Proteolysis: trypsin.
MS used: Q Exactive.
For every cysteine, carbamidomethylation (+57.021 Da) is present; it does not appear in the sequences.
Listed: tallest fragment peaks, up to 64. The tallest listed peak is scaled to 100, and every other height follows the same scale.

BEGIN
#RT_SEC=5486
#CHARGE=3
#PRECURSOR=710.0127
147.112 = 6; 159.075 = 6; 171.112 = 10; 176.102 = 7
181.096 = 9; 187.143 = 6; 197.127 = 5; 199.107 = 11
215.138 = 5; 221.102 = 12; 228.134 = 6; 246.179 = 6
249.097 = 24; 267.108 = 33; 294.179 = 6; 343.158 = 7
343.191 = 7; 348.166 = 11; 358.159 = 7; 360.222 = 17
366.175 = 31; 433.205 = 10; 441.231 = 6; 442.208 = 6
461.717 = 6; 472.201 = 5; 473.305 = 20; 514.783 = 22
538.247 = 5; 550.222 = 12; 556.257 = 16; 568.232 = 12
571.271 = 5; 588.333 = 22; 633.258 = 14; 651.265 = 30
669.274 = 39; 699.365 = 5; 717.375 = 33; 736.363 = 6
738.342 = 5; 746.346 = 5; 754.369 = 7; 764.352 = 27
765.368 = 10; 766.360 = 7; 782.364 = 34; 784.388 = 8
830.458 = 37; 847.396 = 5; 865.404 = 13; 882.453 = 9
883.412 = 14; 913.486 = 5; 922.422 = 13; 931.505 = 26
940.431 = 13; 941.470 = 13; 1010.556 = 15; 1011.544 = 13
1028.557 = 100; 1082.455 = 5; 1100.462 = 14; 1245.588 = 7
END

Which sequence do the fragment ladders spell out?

The 3+ precursor ion, m/z 710.0127, has neutral mass 2127.016 Da.

y ladder, read from the C-terminal end, beginning with water plus a proton (19.018):
y1 147.112: +128.094 = K
y2 246.179: +99.067 = V
y3 360.222: +114.043 = N
y4 473.305: +113.083 = L/I
y5 588.333: +115.028 = D
y6 717.375: +129.042 = E
y7 830.458: +113.083 = L/I
y8 931.505: +101.047 = T
y9 1028.557: +97.052 = P
Gap from the last y ion to MH+: 1099.47 = an open gap

Series: b; read from: N-terminus; start: a proton (1.007):
b2 267.108: +266.101 = a gap that could be E + H
b3 366.175: +99.067 = V
b5 568.232: +202.057 = a gap that could be D + S
b6 669.274: +101.042 = T
b7 782.364: +113.090 = L/I
b8 883.412: +101.048 = T
b9 940.431: +57.019 = G
b10 1100.462: +160.031 = C(+57.02)

Result: [266.101 Da]V[202.057 Da]TLTGCPTLEDLNVK, incomplete where a mass is shown. L = Leu or Ile.

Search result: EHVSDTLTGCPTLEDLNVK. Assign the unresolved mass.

- EH: calculated 266.102, observed 266.101
- SD: calculated 202.059, observed 202.057
Whole peptide: calculated 2127.015 Da, measured 2127.016.

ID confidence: confident, 99%
Annotation: y1 at 147.112, int. TG at 159.075, int. PT-CO at 171.112, int. PT-H2O at 181.096, int. TL-CO at 187.143, int. TL-H2O at 197.127, int. PT at 199.107, int. TL at 215.138, int. LN at 228.134, y2 at 246.179, b2-H2O at 249.097, b2 at 267.108, int. DLN at 343.158, b3-H2O at 348.166, int. LED at 358.159, y3 at 360.222, b3 at 366.175, b8-H2O^2+ at 433.205, int. PTLE at 441.231, b8^2+ at 442.208, b9-H2O^2+ at 461.717, int. EDLN at 472.201, y4 at 473.305, y9^2+ at 514.783, b5-H2O at 550.222, int. PTLED at 556.257, b5 at 568.232, y5 at 588.333, b6-H2O at 651.265, b6 at 669.274, y6-H2O at 699.365, y6 at 717.375, a7 at 754.369, b7-H2O at 764.352, b7 at 782.364, y7 at 830.458, b8-H2O at 865.404, b8 at 883.412, y8-H2O at 913.486, b9-H2O at 922.422, y8 at 931.505, b9 at 940.431, y9 at 1028.557, b10-H2O at 1082.455, b10 at 1100.462